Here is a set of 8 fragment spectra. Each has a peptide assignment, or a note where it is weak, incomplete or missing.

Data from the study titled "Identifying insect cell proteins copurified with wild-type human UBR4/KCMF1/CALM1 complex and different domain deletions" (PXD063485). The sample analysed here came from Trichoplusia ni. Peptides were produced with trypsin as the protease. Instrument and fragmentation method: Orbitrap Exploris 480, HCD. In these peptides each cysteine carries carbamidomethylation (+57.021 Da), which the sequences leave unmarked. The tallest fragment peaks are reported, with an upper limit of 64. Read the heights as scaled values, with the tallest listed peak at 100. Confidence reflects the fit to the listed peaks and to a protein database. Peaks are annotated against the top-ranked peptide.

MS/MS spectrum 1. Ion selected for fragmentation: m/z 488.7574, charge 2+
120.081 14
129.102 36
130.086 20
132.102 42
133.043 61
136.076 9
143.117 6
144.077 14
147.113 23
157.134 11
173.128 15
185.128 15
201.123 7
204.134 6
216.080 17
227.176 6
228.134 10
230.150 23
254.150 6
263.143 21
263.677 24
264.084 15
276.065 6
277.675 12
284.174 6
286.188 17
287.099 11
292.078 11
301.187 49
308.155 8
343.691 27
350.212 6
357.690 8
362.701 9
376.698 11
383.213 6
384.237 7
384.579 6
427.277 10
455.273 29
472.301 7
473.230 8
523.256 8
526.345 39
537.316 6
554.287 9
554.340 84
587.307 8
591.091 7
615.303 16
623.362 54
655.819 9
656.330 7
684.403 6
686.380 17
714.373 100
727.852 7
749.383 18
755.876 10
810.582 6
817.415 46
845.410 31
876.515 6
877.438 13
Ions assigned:
mz,ion
132.102,y1 +L
263.143,y2 +M
749.383,y6
877.438,y7 +Q
228.134,b2 +VQ
384.237,b3 +R
455.273,b4 +A
554.340,b5 +V
277.675,b5 2+
714.373,b6 +C
357.690,b6 2+
845.410,b7 +M
537.316,b5-NH3
427.277,a4
526.345,a5
686.380,a6
817.415,a7
133.043,Imm-C(cam)
Top candidate: VQRAVCML
Confidence in the match: 99%
Share of listed intensity explained: 48%; Measured neutral mass: 975.500 Da

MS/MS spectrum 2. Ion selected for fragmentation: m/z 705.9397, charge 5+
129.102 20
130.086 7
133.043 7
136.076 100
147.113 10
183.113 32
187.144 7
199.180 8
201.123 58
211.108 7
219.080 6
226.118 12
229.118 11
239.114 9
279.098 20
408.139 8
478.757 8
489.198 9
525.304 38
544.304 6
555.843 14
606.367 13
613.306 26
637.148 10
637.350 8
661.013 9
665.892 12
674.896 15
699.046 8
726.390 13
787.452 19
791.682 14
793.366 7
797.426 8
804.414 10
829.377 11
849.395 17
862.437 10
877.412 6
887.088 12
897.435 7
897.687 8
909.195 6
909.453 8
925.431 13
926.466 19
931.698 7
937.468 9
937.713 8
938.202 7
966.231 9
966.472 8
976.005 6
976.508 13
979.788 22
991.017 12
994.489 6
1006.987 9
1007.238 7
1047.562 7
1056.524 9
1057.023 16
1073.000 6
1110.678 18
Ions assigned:
mz,ion
147.113,y1 +K
791.682,y19 3+
829.377,y20 3+ +L
613.306,b5
726.390,b6 +I
797.426,b7 +A
926.466,b8 +E
129.102,y1-H2O
130.086,y1-NH3
133.043,Imm-C(cam)
136.076,Imm-Y
Top candidate: DRNLNIAELLCASCNRWFHESCIGYQLGK at M+1
Confidence in the match: 90%
Share of listed intensity explained: 27%; Measured neutral mass: 3524.662 Da (M+1 peak)

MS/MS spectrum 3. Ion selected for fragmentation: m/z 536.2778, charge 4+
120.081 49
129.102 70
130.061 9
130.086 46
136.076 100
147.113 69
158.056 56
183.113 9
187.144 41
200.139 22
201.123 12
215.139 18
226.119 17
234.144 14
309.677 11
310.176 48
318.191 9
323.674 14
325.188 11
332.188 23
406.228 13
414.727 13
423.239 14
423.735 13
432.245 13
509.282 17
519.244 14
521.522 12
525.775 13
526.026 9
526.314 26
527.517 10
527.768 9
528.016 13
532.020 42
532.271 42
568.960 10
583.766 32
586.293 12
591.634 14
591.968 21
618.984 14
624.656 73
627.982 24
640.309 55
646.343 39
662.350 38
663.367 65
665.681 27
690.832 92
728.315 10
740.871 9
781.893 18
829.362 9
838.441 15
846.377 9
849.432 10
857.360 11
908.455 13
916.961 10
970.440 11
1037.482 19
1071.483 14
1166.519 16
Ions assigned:
mz,ion
147.113,y1 +K
310.176,y2 +Y
1037.482,y8
519.244,y8 2+
1166.519,y9 +E
583.766,y9 2+
640.309,y10 2+ +L
690.832,y11 2+ +T
591.634,y14 3+ +RHV
624.656,y15 3+ +V
662.350,y16 3+ +L
158.056,b1 +[Carbamyl]-N
526.314,b4 +LVR
663.367,b5 +H
332.188,b5 2+
432.245,b7 2+ +VT
568.960,b14 3+
916.961,b15 2+ +Q
129.102,y1-H2O
130.086,y1-NH3
509.282,b4-NH3
646.343,b5-NH3
323.674,b5-NH3 2+
423.239,b7-H2O 2+
423.735,b7-NH3 2+
908.455,b15-NH3 2+
130.061,a1
532.020,precursor-NH3 4+
183.113,internal VT-H2O
187.144,internal TL-CO
201.123,internal VT
215.139,internal TL
226.119,internal PQ
136.076,Imm-Y
532.271,precursor-NH3 4+ isotope
591.968,y14 3+ isotope
Top candidate: [Carbamyl]-NLVRHVTLECGREPQYK
Confidence in the match: 85%
Share of listed intensity explained: 75%; Measured neutral mass: 2141.082 Da

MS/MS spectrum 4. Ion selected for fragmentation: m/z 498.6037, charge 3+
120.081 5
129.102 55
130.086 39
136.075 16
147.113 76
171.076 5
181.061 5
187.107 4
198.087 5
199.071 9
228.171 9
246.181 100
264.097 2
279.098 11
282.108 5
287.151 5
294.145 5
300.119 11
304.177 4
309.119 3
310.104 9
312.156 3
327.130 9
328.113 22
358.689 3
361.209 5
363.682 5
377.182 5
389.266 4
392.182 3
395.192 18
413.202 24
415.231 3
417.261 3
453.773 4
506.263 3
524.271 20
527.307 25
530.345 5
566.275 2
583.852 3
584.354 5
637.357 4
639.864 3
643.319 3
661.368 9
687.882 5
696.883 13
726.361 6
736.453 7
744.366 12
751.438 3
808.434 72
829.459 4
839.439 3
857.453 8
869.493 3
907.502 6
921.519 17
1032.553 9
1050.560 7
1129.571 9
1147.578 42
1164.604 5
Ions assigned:
mz,ion
147.113,y1 +K
246.181,y2 +V
361.209,y3 +D
524.271,y4 +Y
637.357,y5 +I
453.773,y7 2+ +RL
527.307,y8 2+ +F
583.852,y9 2+ +L
696.883,y11 2+ +N[Ammonia-loss]E
199.071,b2 +TN[Ammonia-loss]
328.113,b3 +E
744.366,b6 +LFR
857.453,b7 +L
129.102,y1-H2O
130.086,y1-NH3
228.171,y2-H2O
506.263,y4-H2O
639.864,y10-NH3 2+
181.061,b2-H2O
310.104,b3-H2O
726.361,b6-H2O
363.682,b6-H2O 2+
839.439,b7-H2O
171.076,a2
300.119,a3
829.459,a7
279.098,internal YD
304.177,internal FR
392.182,internal IYD
417.261,internal LFR
530.345,internal LFRL
120.081,Imm-F
136.075,Imm-Y
584.354,y9 2+ isotope
Top candidate: TN[Ammonia-loss]ELFRLIYDVK
Confidence in the match: 70%
Measured neutral mass: 1492.789 Da

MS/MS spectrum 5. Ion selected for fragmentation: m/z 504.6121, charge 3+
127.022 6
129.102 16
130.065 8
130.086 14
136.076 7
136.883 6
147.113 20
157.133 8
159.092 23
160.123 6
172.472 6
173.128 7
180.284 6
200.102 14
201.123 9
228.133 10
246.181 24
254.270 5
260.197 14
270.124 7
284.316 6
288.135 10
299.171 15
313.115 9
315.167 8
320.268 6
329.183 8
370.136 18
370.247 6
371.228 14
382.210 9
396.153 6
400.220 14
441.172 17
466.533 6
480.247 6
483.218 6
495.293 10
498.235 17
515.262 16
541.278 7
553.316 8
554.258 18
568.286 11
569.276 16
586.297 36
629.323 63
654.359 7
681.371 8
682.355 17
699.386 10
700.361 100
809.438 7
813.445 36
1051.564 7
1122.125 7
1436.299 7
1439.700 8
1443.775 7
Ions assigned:
mz,ion
147.113,y1 +K
260.197,y2 +I
629.323,y6
315.167,y6 2+
700.361,y7 +A
813.445,y8 +L
288.135,b2 +WT
515.262,b4 +VQ
586.297,b5 +A
699.386,b6 +L
129.102,y1-H2O
130.086,y1-NH3
370.247,y3-H2O
371.228,y3-NH3
270.124,b2-H2O
498.235,b4-NH3
568.286,b5-H2O
569.276,b5-NH3
681.371,b6-H2O
682.355,b6-NH3
173.128,internal TV-CO
200.102,internal QA
201.123,internal TV
228.133,internal VQ
299.171,internal VQA
313.115,internal SD[Dehydrated]Q
329.183,internal TVQ
370.136,internal GSD[Dehydrated]Q
400.220,internal TVQA
159.092,Imm-W
Top candidate: WTVQALLAGSD[Dehydrated]QIK
Confidence in the match: 50%
Lower-ranked matches: WTVQALLAGS[Dehydrated]DQIK (confidence 40%)
The site of the modification is ambiguous.
Measured neutral mass: 1510.814 Da

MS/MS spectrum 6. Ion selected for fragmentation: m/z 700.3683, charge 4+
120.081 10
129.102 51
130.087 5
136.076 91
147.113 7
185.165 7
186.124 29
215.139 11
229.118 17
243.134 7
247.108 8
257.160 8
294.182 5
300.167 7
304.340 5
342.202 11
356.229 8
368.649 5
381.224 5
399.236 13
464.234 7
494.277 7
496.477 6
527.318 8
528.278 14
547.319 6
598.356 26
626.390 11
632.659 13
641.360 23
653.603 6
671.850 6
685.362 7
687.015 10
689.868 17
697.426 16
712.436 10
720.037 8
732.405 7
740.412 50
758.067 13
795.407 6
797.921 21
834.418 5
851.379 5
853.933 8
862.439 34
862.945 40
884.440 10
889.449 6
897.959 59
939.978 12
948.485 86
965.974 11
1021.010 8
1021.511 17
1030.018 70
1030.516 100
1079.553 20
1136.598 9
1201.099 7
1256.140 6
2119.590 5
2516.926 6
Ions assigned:
mz,ion
147.113,y1 +K
294.182,y2 +F
547.319,y8 2+
740.412,y12 2+
797.921,y13 2+ +D
862.439,y14 2+ +E
897.959,y15 2+ +A
948.485,y16 2+ +T
632.659,y16 3+
1030.018,y17 2+ +Y
687.015,y17 3+
1079.553,y18 2+ +V
720.037,y18 3+
300.167,b3 +[Carbamyl]-AGK
399.236,b4 +V
528.278,b5 +E
641.360,b6 +L
129.102,y1-H2O
130.087,y1-NH3
853.933,y14-NH3 2+
889.449,y15-NH3 2+
939.978,y16-NH3 2+
1021.010,y17-H2O 2+
1021.511,y17-NH3 2+
381.224,b4-H2O
186.124,internal GK
215.139,internal EL-CO
229.118,internal VE
243.134,internal EL
342.202,internal VEL
120.081,Imm-F
136.076,Imm-Y
862.945,y14 2+ isotope
1030.516,y17 2+ isotope
Top candidate: [Carbamyl]-AGKVELVYTAEDGTVERRPLYNFK
Confidence in the match: 80%
Measured neutral mass: 2797.444 Da

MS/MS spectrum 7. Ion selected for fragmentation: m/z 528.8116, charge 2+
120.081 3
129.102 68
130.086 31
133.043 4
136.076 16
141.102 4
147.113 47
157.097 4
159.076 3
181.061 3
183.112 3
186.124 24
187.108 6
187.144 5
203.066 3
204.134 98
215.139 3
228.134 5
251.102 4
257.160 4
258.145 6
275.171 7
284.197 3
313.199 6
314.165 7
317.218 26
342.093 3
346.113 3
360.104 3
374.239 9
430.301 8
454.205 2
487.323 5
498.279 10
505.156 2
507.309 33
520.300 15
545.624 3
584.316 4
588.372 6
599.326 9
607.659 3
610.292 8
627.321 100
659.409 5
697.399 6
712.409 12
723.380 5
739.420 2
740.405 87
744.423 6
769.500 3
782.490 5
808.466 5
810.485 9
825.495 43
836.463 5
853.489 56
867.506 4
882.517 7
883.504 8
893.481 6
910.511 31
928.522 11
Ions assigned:
mz,ion
147.113,y1 +K
204.134,y2 +G
317.218,y3 +L
430.301,y4 +L
744.423,y7 +GQE
157.097,b1 +[Carbamyl]-I
313.199,b2 +R
498.279,b4 +GQ
627.321,b5 +E
314.165,b5 2+
740.405,b6 +L
853.489,b7 +L
910.511,b8 +G
130.086,y1-NH3
186.124,y2-H2O
187.108,y2-NH3
882.517,y8-H2O
883.504,y8-NH3
610.292,b5-NH3
723.380,b6-NH3
836.463,b7-NH3
893.481,b8-NH3
129.102,a1
599.326,a5
712.409,a6
825.495,a7
520.300,precursor-NH3 2+
284.197,internal LLG
Top candidate: [Carbamyl]-IRGQELLGK
Confidence in the match: 90%
Share of listed intensity explained: 79%; Measured neutral mass: 1055.609 Da

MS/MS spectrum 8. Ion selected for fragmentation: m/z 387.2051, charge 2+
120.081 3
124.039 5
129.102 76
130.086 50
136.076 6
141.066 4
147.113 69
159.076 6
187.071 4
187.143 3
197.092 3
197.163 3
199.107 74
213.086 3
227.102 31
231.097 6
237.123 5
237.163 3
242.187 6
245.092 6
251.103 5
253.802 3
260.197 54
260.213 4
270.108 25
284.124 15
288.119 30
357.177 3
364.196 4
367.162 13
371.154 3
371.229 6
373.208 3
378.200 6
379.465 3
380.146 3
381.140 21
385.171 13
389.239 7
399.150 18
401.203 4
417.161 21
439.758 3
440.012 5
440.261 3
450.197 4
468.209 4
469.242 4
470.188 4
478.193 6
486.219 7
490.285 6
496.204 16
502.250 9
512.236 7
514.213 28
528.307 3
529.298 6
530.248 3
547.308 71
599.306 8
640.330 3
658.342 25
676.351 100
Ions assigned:
mz,ion
147.113,y1 +K
260.197,y2 +I
389.239,y3 +E
490.285,y4 +T
547.308,y5 +G
676.351,y6 +E
227.102,b2 +PE
284.124,b3 +G
385.171,b4 +T
514.213,b5 +E
129.102,y1-H2O
130.086,y1-NH3
242.187,y2-H2O
371.229,y3-H2O
529.298,y5-H2O
658.342,y6-H2O
367.162,b4-H2O
496.204,b5-H2O
199.107,a2
357.177,a4
486.219,a5
378.200,precursor-H2O 2+
141.066,internal GT-H2O
159.076,internal GT
187.071,internal EG
213.086,internal TE-H2O
231.097,internal TE
270.108,internal EGT-H2O
288.119,internal EGT
401.203,internal GTEI
417.161,internal EGTE
Top candidate: PEGTEIK
Confidence in the match: 99%
Share of listed intensity explained: 82%; Measured neutral mass: 772.396 Da